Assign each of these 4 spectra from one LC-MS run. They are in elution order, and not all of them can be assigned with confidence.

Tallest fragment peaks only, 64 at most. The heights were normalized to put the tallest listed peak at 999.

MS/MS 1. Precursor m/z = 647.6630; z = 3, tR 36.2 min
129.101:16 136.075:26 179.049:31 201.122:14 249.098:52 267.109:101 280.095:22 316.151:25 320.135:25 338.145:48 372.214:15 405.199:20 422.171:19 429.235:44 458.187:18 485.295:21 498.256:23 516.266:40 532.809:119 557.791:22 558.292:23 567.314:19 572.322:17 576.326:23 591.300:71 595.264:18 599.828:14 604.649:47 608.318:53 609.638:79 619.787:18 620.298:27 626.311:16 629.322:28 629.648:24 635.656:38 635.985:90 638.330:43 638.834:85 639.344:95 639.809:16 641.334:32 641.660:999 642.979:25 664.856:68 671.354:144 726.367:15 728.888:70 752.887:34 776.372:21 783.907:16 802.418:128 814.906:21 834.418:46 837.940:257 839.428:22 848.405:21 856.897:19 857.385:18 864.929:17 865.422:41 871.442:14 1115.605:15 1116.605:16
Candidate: EHAFQITGVWDASRAPR (0.90)
Monoisotopic mass: 1939.9653 Da
Fragment matches:
249.098 → b(2)-H2O
267.109 → b(2)
320.135 → b(3)-H2O
338.145 → b(3)
405.199 → b(7)-H2O++
557.791 → y(10)++
558.292 → y(10)++ isotope
595.264 → b(5)-H2O
604.649 → y(16)+++
608.318 → y(11)++
641.660 → parent-H2O+++
664.856 → y(12)++
726.367 → b(6)
728.888 → y(13)++
802.418 → y(14)++
837.940 → y(15)++

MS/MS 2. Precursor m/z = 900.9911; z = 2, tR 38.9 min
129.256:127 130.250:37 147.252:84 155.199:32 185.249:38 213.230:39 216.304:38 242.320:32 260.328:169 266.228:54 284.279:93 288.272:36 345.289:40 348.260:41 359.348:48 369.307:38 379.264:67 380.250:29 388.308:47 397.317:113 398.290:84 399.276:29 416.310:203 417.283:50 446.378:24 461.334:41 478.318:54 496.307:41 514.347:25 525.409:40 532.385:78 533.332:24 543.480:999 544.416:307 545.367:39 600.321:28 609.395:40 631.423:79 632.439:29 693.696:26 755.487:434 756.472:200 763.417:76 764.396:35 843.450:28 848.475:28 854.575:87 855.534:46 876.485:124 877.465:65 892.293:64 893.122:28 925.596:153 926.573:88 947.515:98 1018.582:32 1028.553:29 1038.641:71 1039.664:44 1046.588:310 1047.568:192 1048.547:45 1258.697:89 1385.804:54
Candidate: KSEAPSYIAVPDPSVLK (0.60) / another sequence or form (0.40)
Fragment matches:
1028.553 → b(10)-H2O

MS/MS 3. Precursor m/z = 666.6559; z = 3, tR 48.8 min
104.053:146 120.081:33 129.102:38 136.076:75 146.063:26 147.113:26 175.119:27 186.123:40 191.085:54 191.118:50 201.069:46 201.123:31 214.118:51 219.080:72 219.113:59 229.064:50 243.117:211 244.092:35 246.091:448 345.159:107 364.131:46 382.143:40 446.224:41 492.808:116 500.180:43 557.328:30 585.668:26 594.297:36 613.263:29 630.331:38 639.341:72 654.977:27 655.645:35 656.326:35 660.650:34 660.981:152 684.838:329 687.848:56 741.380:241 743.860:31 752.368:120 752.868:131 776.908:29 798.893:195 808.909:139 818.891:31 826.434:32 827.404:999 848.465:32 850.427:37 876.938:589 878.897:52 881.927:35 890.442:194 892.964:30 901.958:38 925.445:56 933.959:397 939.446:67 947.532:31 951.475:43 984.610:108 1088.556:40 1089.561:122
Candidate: MNVGDLGQDLEHC(+57.02)LQLR (0.99)
Monoisotopic mass: 1996.9459 Da
Fragment matches:
104.053 → immonium M
175.119 → y(1)
186.123 → internal-NV-CO
214.118 → internal-NV
229.064 → b(2)-NH3
244.092 → internal-QD
246.091 → b(2)
345.159 → b(3)
500.180 → b(5)-NH3
613.263 → b(6)-NH3
656.326 → y(10)++
660.650 → parent-H2O+++
660.981 → parent-NH3+++
684.838 → y(11)++
741.380 → y(12)++
798.893 → y(13)++
818.891 → y(14)-NH3++
826.434 → y(6)
827.404 → y(14)++
876.938 → y(15)++
925.445 → y(16)-NH3++
933.959 → y(16)++

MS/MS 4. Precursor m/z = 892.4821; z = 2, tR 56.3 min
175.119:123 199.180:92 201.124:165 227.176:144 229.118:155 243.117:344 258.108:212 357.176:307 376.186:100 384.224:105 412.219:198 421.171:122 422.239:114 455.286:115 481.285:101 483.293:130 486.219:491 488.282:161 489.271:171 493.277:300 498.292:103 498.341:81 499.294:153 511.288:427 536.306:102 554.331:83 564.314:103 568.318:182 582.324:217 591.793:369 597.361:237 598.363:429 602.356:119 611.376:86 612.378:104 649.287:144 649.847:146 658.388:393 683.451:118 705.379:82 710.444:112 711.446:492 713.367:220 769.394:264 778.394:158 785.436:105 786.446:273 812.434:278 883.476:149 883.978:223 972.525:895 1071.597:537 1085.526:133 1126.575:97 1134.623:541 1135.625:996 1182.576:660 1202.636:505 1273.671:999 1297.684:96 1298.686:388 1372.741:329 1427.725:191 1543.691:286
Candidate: ASGPVVAMVWQGLDVVR (0.99)
Monoisotopic mass: 1782.9451 Da
Fragment matches:
175.119 → y(1)
201.124 → internal-LD-CO
229.118 → internal-LD
384.224 → a(5)
412.219 → b(5)
483.293 → a(6)
488.282 → y(4)
493.277 → b(6)-H2O
511.288 → b(6)
536.306 → y(9)++
554.331 → a(7)
564.314 → b(7)-H2O
582.324 → b(7)
658.388 → y(6)
713.367 → b(8)
786.446 → y(7)
812.434 → b(9)
883.476 → parent-H2O++
883.978 → parent-H2O++ isotope
972.525 → y(8)
1071.597 → y(9)
1126.575 → b(11)
1202.636 → y(10)
1273.671 → y(11)
1372.741 → y(12)

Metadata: Conditions of this sample: run type: standard. The fragments were produced by HCD. The peptides are synthetic standards.